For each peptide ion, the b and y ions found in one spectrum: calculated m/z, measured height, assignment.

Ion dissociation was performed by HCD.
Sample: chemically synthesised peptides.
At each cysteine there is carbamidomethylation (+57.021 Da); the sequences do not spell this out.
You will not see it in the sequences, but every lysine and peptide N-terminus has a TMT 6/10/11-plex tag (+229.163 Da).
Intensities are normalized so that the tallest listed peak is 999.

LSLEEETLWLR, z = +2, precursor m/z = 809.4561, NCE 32
175.119	829	y1
288.203	110	y2
343.254	849	b1
430.286	400	b2
474.282	130	y3
543.370	250	b3
587.366	90	y4
672.413	430	b4
688.414	460	y5
801.456	390	b5
817.457	310	y6
930.498	490	b6
946.499	350	y7
1031.546	460	b7
1075.542	300	y8
1144.630	669	b8
1188.626	250	y9
1275.658	999	y10
1330.709	230	b9
1443.793	200	b10

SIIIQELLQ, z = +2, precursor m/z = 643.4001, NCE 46
147.076	260	y1
260.160	50	y2
317.202	180	b1
430.286	549	b2
543.370	999	b3
656.454	440	b4
784.513	260	b5
913.556	130	b6

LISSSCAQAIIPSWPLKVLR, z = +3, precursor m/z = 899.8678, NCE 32
175.119	85	y1
343.254	134	b1
456.338	146	b2
477.837	61	y6^2
543.370	85	b3
570.876	37	y7^2
630.402	73	b4
662.919	999	y9^2
717.434	134	b5
719.461	268	y10^2
776.003	49	y11^2
811.521	61	y12^2
877.465	256	b6
948.502	219	b7
954.666	183	y6
1076.561	110	b8
1121.633	37	y18^2
1140.745	37	y7
1147.598	305	b9
1178.175	37	y19^2
1227.777	49	y8
1260.682	171	b10
1262.242	37	b19^2
1324.830	963	y9
1373.766	110	b11
1437.914	146	y10
1550.998	37	y11

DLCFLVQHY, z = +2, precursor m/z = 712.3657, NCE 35
319.140	699	y2
345.197	90	b1
447.199	60	y3
458.281	110	b2
546.267	30	y4
618.312	340	b3
621.829	40	b8^2
765.380	669	b4
878.464	999	b5
977.533	539	b6
1105.591	400	b7

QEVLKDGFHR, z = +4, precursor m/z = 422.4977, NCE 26
120.081	50	imm(F)
156.593	40	y2^2
175.119	90	y1
230.127	20	y3^2
258.638	170	y4^2
312.178	130	y2
316.151	60	y5^2
330.189	20	y6^3
358.229	190	b1
367.884	60	y7^3
400.907	10	y8^3
459.246	70	y3
487.271	889	b2
494.780	999	y6^2
516.268	220	y4
528.845	130	b5^2
551.322	879	y7^2
586.340	709	b3
600.856	80	y8^2
614.869	100	b7^2
631.295	270	y5
665.377	10	y9^2
688.403	20	b8^2
699.424	10	b4

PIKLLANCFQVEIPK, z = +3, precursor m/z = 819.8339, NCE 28
237.168	30	y2^2
376.276	270	y1
399.286	40	b3^2
455.828	60	b4^2
473.328	999	y2
512.370	140	b5^2
547.889	130	b6^2
586.413	180	y3
604.910	80	b7^2
684.926	180	b8^2
715.455	300	y4
758.460	330	b9^2
814.524	859	y5
822.489	739	b10^2
872.023	470	b11^2
936.544	480	b12^2
942.582	90	y6
993.087	320	b13^2
1041.613	60	b14^2
1089.651	30	y7

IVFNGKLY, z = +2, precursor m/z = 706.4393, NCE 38
343.254	999	b1
442.323	589	b2
559.360	539	b6^2
589.391	260	b3
615.902	280	b7^2
652.423	80	y3
703.434	180	b4
709.445	230	y4
760.456	90	b5
823.488	280	y5
970.556	509	y6
1069.624	519	y7

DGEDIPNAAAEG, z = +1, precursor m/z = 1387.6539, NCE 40
345.197	90	b1
402.219	20	b2
531.261	60	b3
629.289	20	y7
646.288	999	b4
759.372	180	b5
856.425	20	b6
970.468	70	b7
1041.505	50	b8
1112.542	30	b9
1183.579	10	b10

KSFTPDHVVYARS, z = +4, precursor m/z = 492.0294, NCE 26
106.050	20	y1
333.188	30	y3
411.268	10	b3^2
416.227	90	y7^2
424.576	699	b7^3
457.599	180	b8^3
461.792	80	b4^2
490.622	60	b9^3
496.251	310	y4
567.832	999	b6^2
595.320	719	y5
636.361	400	b7^2
685.895	10	b8^2
694.388	170	y6

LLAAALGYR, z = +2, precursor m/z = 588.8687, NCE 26
175.119	589	y1
343.254	969	b1
395.204	100	y3
456.338	380	b2
508.288	70	y4
527.375	260	b3
579.325	110	y5
598.413	230	b4
650.362	270	y6
669.450	529	b5
721.399	519	y7
782.534	500	b6
834.483	999	y8
839.555	559	b7
1002.619	380	b8